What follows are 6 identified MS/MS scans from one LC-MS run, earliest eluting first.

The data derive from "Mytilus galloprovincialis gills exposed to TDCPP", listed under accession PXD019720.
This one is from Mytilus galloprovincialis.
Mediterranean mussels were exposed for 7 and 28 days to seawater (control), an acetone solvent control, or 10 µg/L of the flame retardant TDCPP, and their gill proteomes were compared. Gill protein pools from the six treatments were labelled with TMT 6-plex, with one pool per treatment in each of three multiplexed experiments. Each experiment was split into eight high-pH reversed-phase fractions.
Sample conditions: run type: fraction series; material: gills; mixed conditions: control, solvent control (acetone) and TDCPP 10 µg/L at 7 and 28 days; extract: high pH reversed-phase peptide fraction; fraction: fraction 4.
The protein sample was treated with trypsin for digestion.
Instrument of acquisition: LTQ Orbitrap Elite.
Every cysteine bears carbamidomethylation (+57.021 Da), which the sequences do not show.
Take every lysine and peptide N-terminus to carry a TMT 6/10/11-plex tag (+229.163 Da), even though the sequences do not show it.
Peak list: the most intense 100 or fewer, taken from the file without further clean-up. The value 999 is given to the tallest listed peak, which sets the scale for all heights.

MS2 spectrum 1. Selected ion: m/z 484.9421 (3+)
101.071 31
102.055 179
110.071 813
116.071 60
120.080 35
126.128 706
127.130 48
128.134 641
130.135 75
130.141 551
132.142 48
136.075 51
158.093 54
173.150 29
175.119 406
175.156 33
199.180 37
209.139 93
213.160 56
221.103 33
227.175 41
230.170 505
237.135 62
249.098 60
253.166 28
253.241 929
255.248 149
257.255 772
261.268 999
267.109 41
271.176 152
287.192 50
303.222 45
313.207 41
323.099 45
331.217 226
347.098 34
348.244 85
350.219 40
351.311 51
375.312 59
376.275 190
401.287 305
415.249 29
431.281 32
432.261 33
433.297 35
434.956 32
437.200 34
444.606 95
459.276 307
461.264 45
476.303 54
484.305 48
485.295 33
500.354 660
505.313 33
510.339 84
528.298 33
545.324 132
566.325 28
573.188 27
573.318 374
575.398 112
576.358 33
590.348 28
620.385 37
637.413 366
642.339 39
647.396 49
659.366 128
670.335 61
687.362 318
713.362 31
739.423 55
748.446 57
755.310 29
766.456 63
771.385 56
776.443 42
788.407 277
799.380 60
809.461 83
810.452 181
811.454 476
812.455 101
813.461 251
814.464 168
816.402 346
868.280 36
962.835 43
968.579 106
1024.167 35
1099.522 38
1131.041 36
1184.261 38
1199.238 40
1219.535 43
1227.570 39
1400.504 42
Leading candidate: TQNNEHVLLR [confident]
Elemental formula: C59[13C]4H106N19[15N]O19; Monoisotopic mass: 1451.8048 Da; Matched intensity: 53%; Bonds covered: 8 of 9; Taxon: Mytilus galloprovincialis; Neutral mass: 1451.804 Da; Residues whose order the peaks leave open: none
Fragment matches: {"101.07": "imm. Q", "102.06": "imm. E", "110.07": "imm. H", "126.13": "reporter", "127.13": "reporter", "128.13": "reporter", "130.14": "reporter", "130.14": "reporter", "158.09": "y1-NH3", "175.12": "y1", "230.17": "whole tag", "271.18": "y2-NH3", "303.22": "a1", "331.22": "b1", "350.22": "int(HVL)", "401.29": "y3", "431.28": "a2", "459.28": "b2", "500.35": "y4", "545.32": "a3", "573.32": "b3", "620.39": "y5-NH3", "637.41": "y5", "659.37": "a4", "670.34": "b4-NH3", "687.36": "b4", "748.45": "y6-H2O", "766.46": "y6", "788.41": "a5", "799.38": "b5-NH3", "816.40": "b5"}

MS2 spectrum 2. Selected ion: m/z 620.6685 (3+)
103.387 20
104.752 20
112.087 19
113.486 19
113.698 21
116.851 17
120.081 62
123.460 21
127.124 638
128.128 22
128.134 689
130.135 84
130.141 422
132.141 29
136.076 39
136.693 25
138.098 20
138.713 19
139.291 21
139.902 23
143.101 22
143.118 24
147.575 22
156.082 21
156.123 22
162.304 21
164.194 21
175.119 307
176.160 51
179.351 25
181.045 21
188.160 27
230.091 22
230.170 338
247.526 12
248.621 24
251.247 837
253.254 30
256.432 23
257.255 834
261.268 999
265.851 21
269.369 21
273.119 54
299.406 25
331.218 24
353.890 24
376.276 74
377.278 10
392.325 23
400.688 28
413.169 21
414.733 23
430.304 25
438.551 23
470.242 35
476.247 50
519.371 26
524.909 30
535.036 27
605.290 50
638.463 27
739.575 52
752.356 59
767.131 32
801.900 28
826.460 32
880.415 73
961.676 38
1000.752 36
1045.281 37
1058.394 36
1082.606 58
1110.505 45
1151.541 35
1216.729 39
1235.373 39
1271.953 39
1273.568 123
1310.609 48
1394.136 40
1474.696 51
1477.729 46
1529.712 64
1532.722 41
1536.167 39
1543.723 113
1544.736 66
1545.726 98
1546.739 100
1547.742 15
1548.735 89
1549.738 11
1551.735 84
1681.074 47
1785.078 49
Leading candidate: KYTEQFESVDR [fairly confident]
Elemental formula: C77[13C]8H132N18[15N]2O26; Monoisotopic mass: 1858.9831 Da; Matched intensity: 37%; Bonds covered: 7 of 10; Neutral mass: 1858.984 Da; Residues whose order the peaks leave open: T3-E4, S8-D10
Fragment matches: {"112.09": "imm. R-NH3", "120.08": "imm. F", "127.12": "reporter", "128.13": "reporter", "128.13": "reporter", "130.14": "reporter", "130.14": "reporter", "136.08": "imm. Y", "175.12": "y1", "230.17": "whole tag", "273.12": "y2-NH3", "476.25": "y4", "605.29": "y5", "752.36": "y6", "880.42": "y7", "1110.51": "y9", "1273.57": "y10"}

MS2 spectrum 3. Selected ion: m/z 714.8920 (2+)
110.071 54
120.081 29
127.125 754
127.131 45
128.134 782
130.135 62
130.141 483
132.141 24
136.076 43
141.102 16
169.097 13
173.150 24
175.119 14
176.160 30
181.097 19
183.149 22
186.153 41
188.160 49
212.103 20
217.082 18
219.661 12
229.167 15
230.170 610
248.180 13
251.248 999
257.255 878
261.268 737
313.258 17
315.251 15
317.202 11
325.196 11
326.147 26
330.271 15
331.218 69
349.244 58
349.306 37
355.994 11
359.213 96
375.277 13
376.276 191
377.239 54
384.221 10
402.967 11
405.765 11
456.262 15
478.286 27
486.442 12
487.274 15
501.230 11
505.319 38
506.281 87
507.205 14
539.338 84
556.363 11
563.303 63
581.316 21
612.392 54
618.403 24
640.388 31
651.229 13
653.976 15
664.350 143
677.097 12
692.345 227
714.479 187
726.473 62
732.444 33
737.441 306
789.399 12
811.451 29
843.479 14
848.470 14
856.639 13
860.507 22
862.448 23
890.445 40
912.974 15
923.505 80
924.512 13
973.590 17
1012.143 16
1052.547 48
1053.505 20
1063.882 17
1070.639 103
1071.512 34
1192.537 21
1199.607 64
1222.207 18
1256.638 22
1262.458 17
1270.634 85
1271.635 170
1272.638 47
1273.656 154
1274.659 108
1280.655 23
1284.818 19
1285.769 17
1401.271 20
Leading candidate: FEGEPTYK [confident]
Elemental formula: C61[13C]8H103N11[15N]2O19; Monoisotopic mass: 1427.7702 Da; Matched intensity: 47%; Bonds covered: 7 of 7; Taxon: Mytilus galloprovincialis; Neutral mass: 1427.769 Da; Residues whose order the peaks leave open: none
Fragment matches: {"120.08": "imm. F", "127.13": "reporter", "127.13": "reporter", "128.13": "reporter", "130.14": "reporter", "130.14": "reporter", "136.08": "imm. Y", "230.17": "whole tag", "349.24": "a1", "376.28": "y1", "377.24": "b1", "478.29": "a2", "506.28": "b2", "539.34": "y2", "563.30": "b3", "640.39": "y3", "664.35": "a4", "692.35": "b4", "737.44": "y4", "789.40": "b5", "848.47": "y5-H2O", "862.45": "a6", "890.45": "b6", "923.51": "y6", "924.51": "y6 iso1", "1052.55": "y7", "1053.51": "b7"}

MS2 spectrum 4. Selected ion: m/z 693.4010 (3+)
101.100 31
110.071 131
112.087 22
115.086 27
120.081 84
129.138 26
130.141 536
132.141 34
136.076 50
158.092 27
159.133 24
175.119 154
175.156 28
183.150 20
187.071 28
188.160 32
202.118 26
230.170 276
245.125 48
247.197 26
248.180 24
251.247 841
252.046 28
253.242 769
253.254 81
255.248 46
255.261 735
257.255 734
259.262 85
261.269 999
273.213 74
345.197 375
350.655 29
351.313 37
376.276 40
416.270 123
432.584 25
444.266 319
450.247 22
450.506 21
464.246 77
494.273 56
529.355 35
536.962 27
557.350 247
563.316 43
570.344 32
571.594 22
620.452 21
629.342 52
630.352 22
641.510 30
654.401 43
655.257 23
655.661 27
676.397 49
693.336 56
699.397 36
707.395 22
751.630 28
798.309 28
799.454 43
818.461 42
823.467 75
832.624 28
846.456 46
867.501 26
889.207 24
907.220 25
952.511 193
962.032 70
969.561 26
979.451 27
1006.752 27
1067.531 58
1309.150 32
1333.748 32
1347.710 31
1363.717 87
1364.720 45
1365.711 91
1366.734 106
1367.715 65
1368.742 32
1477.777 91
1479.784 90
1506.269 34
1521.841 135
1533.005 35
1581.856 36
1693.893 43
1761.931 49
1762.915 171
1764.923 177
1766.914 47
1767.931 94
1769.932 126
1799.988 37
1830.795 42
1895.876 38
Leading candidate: DVLPKDEFIVTTSR [confident]
Elemental formula: C88[13C]8H158N20[15N]2O28; Monoisotopic mass: 2077.1825 Da; Matched intensity: 29%; Bonds covered: 11 of 13; Taxon: Mytilus galloprovincialis; Neutral mass: 2077.181 Da; Residues whose order the peaks leave open: T11-S13
Fragment matches: {"112.09": "imm. R-NH3", "120.08": "imm. F", "129.14": "reporter", "130.14": "reporter", "158.09": "y1-NH3", "175.12": "y1", "230.17": "whole tag", "245.13": "y2-NH3", "345.20": "b1", "416.27": "a2", "444.27": "b2", "464.25": "y4", "529.36": "a3", "557.35": "b3", "563.32": "y5", "570.34": "int(PKD)", "654.40": "b4", "676.40": "y6", "823.47": "y7", "846.46": "int(PKDEF)", "867.50": "y13++", "952.51": "y8", "1067.53": "y9", "1521.84": "y11"}

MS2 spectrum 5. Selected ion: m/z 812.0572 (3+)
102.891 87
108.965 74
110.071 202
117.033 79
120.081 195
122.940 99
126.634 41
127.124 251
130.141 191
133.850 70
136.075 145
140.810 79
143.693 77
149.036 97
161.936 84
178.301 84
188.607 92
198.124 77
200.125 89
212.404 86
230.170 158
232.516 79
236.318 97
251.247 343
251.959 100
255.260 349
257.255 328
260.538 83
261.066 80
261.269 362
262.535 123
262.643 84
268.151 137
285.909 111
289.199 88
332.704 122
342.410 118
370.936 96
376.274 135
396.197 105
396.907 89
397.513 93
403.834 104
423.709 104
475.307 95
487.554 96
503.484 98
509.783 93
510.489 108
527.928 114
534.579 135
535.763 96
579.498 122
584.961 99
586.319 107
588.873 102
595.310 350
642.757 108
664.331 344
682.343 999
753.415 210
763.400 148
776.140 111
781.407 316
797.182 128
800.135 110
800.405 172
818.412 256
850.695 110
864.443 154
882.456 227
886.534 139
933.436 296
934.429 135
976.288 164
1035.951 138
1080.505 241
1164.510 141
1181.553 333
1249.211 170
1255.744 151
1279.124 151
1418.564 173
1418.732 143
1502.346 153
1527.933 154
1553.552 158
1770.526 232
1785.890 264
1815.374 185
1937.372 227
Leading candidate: SMFSVTQNETFDELYHTR [fairly confident]
Elemental formula: C104[13C]4H161N26[15N]O35S; Monoisotopic mass: 2433.1474 Da; Matched intensity: 37%; Bonds covered: 8 of 17; Taxon: Mytilus galloprovincialis; Neutral mass: 2433.150 Da; Residues whose order the peaks leave open: S1-F3, Q7-E9, E13-R18
Fragment matches: {"110.07": "imm. H", "120.08": "imm. F", "127.12": "reporter", "130.14": "reporter", "136.08": "imm. Y", "230.17": "whole tag", "396.20": "y3-NH3", "595.31": "b3", "664.33": "b4-H2O", "682.34": "b4", "753.42": "a5", "763.40": "b5-H2O", "781.41": "b5", "800.41": "y6-H2O", "818.41": "y6", "864.44": "b6-H2O", "882.46": "b6", "933.44": "y7", "1080.51": "y8", "1181.55": "y9"}

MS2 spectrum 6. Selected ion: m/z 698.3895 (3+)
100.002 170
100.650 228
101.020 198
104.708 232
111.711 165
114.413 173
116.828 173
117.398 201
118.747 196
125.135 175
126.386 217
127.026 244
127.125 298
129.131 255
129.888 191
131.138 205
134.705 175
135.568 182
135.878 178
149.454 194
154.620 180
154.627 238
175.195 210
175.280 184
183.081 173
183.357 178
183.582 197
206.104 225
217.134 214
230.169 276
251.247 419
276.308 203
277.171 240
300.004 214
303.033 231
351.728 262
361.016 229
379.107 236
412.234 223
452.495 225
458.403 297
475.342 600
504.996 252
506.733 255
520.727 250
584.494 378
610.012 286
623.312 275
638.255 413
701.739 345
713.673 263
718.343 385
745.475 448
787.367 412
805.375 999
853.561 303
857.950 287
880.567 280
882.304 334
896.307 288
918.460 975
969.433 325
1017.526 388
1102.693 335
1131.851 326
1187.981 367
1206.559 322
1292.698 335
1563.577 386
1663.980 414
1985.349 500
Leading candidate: EETESLVSPFGNVVK [fairly confident]
Elemental formula: C88[13C]8H155N19[15N]2O30; Monoisotopic mass: 2092.1458 Da; Matched intensity: 25%; Bonds covered: 6 of 14; Taxon: Mytilus galloprovincialis; Neutral mass: 2092.147 Da; Residues whose order the peaks leave open: E1-E4, S8-F10, G11-V13, V14-K15
Fragment matches: {"127.13": "reporter", "129.13": "reporter", "131.14": "reporter", "230.17": "whole tag", "475.34": "y2", "718.34": "b4", "745.48": "y5", "787.37": "b5-H2O", "805.38": "b5", "918.46": "b6", "1017.53": "b7"}